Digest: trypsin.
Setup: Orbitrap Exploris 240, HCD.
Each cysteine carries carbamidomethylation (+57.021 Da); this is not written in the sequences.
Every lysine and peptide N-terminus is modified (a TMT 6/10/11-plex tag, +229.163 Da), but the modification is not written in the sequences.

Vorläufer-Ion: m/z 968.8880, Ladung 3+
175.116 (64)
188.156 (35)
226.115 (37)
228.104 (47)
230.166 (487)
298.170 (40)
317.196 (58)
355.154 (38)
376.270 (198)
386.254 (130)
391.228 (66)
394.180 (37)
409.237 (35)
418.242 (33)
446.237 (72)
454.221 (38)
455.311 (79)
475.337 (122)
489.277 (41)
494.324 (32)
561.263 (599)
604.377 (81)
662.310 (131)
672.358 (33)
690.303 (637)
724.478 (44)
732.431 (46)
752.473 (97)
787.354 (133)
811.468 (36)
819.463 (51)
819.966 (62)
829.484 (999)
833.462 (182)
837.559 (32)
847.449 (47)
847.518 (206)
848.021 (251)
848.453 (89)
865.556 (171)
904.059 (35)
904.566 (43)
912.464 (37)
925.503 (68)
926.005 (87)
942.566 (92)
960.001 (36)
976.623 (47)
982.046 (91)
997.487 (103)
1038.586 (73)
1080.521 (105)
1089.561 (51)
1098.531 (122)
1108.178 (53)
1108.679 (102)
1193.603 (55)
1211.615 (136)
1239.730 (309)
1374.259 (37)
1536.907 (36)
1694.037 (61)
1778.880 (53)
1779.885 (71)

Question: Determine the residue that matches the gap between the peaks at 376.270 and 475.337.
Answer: Gap: 99.067 | Match: valine (V) | Residue mass: 99.068

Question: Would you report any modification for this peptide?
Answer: Nope.

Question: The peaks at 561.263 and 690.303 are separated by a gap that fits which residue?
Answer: It works out to 129.040, which fits glutamate (E) (residue mass 129.043).

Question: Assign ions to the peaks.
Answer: {"376.270": "y(1)", "475.337": "y(2)", "604.377": "y(3)", "732.431": "y(4)", "829.484": "y(5)", "942.566": "y(6)", "1239.730": "y(9)", "1694.037": "y(11)", "847.518": "y(11)++", "904.059": "y(12)++", "1108.178": "y(16)++", "317.196": "b(1)", "446.237": "b(2)", "561.263": "b(3)", "690.303": "b(4)", "787.354": "b(5)", "997.487": "b(7)", "1098.531": "b(8)", "1211.615": "b(9)", "833.462": "b(11)++", "925.503": "b(13)++", "982.046": "b(14)++", "1038.586": "b(15)++", "811.468": "y(5)-H2O", "1080.521": "b(8)-H2O", "1193.603": "b(9)-H2O", "418.242": "a(2)", "662.310": "a(4)", "226.115": "internal PQ", "298.170": "internal PSL", "355.154": "internal PQE", "409.237": "internal PPLT", "454.221": "internal PQEV", "455.311": "internal PK", "752.473": "internal PKPSL", "865.556": "internal PKPSLI", "230.166": "intact tag", "848.021": "y(11)++ isotope", "904.566": "y(12)++ isotope", "926.005": "b(13)++ isotope", "1108.679": "y(16)++ isotope"}

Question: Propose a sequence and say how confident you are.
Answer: SEDEPPLTLPKPSLIPQEVK
Est. probability: 99%
Other possibilities: none found

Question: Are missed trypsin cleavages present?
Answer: No, none.

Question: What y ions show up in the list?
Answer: y1, y2, y3, y4, y5, y6, y9, y11, y12 and y16.